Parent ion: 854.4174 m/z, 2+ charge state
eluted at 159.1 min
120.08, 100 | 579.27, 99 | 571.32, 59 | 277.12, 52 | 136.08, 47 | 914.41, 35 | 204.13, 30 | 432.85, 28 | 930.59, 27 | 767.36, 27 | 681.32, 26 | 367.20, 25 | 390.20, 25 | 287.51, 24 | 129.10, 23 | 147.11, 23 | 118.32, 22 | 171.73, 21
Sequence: FELYQLFSTPDYGK (0.99)
Calculated mass: 1706.8192 Da | Cleavages seen: 8 of 13 | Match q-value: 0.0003 | Measured neutral mass: 1706.820 Da
Explained peaks: 120.08: Imm-F | 129.10: y1-H2O | 136.08: Imm-Y | 147.11: y1 | 204.13: y2 | 277.12: b2 | 367.20: y3 | 390.20: b3 | 579.27: y5 | 681.32: b5 | 767.36: y7

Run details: Sample source (organism): Mus musculus. Sample details: material: whole brain lysate immunoprecipitate; treatment: anti-Gαo IP, GTPγS; dose: 100 µM nucleotide; extract: gel plug in-gel tryptic digest. For digestion, trypsin was used. Which instrument and fragmentation? Q Exactive Plus and HCD.